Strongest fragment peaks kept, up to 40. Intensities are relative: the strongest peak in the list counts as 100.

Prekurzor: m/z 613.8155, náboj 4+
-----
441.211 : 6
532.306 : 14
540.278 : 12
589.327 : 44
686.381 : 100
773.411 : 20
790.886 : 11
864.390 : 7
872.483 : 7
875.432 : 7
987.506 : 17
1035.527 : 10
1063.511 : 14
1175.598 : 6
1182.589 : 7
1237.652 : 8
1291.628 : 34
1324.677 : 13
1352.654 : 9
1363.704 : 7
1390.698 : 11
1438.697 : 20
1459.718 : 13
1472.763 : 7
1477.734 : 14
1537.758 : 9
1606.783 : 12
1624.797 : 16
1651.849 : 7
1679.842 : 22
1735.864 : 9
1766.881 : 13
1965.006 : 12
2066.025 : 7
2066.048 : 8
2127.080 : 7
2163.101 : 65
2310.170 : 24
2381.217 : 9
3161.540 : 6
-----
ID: AAFPTTKTYFSHIDVSPGSAQVK
Match confidence: 99%
Chemical formula: C112H170N28O34 | Calculated mass: 2451.2434 Da | Precursor mass error: -4.3 ppm | Matched intensity: 69% | Backbone bonds with an ion: 15 of 22 | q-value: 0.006 | Specificity: one end was not made by the enzyme | Stretches of unproven order: T6-K7, T8-F10, S19-K23
Ions assigned:
| m/z | ion |
|---|---|
| 441.21 | int. PGSAQ |
| 532.31 | y5 |
| 540.28 | int. KTYF |
| 589.33 | y6 |
| 686.38 | y7 |
| 773.41 | y8 |
| 790.89 | b14++ |
| 872.48 | y9 |
| 875.43 | b16-NH3++ |
| 987.51 | y10 |
| 1182.59 | y22-NH3++ |
| 1237.65 | y12 |
| 1324.68 | y13 |
| 1352.65 | b12 |
| 1651.85 | a15 |
| 1679.84 | b15 |
| 1735.86 | y16 |
| 1766.88 | b16 |
| 1965.01 | y18 |
| 2066.05 | y19 |
| 2163.10 | y20 |
| 2310.17 | y21 |
| 2381.22 | y22 |

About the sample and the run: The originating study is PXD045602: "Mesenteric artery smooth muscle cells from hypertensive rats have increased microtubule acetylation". Derived from Rattus norvegicus. Sample details: material: mesenteric artery; extract: anti-acetylated tubulin immunoprecipitation, trypsin and Glu-C digest. Protein digestion was performed with trypsin. MS used: timsTOF Pro. Multiply charged fragments may be listed at their singly charged m/z, since the data were charge-deconvoluted.